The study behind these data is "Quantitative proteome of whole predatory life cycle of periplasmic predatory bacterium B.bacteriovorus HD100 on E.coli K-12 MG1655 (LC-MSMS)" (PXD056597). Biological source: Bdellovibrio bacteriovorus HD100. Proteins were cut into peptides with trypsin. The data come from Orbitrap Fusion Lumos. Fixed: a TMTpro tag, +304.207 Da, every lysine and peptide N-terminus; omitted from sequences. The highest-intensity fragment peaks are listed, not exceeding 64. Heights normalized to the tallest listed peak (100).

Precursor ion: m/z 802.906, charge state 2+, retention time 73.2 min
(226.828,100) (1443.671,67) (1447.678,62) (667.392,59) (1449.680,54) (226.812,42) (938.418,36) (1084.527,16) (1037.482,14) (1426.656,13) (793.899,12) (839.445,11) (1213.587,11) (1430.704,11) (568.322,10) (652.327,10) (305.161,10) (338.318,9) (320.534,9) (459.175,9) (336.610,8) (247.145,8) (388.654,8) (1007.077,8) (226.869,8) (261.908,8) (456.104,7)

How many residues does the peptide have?
Its length is 11 residues.

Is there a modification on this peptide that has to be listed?
None to report.

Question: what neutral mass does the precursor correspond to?
1603.797 Da [(m/z − 1.00728) × 2].

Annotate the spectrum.
568.322: y4
667.392: y5 +V
839.445: y7 +GD
1084.527: y9 +MN
1213.587: y10 +E
652.327: b3 +SEM
938.418: b6 +NGD
1037.482: b7 +V
1430.704: b10 +VFF
305.161: y2-NH3
793.899: prec-H2O++

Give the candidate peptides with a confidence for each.
1. SEMNGDVVFFR	near certain, 99%

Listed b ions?
b3, b6, b7 and b10.

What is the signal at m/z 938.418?
m/z: 938.418 | Ion: b6 | Description: the first 6 residues (SEMNGD), charge 1+